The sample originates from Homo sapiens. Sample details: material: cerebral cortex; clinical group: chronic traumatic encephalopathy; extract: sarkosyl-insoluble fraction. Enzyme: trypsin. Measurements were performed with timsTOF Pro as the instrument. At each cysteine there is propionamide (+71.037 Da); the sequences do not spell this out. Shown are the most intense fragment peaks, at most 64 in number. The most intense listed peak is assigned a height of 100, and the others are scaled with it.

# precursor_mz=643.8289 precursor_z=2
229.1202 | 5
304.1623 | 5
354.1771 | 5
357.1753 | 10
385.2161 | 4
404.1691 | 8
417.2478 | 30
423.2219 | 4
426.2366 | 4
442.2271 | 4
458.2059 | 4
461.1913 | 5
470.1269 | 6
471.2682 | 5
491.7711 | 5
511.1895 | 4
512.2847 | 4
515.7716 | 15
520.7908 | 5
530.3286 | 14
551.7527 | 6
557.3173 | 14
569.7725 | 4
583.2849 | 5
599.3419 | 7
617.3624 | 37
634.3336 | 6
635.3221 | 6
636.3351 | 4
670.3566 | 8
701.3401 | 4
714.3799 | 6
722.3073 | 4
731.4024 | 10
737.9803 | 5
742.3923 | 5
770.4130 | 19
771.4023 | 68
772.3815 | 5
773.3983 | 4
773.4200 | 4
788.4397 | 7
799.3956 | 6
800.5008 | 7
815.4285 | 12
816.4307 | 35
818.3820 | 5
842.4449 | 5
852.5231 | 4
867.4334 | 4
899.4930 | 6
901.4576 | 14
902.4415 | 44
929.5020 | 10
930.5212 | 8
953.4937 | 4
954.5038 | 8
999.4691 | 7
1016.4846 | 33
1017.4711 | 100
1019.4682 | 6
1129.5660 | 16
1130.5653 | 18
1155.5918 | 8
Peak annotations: nothing assigned
Top hit: none found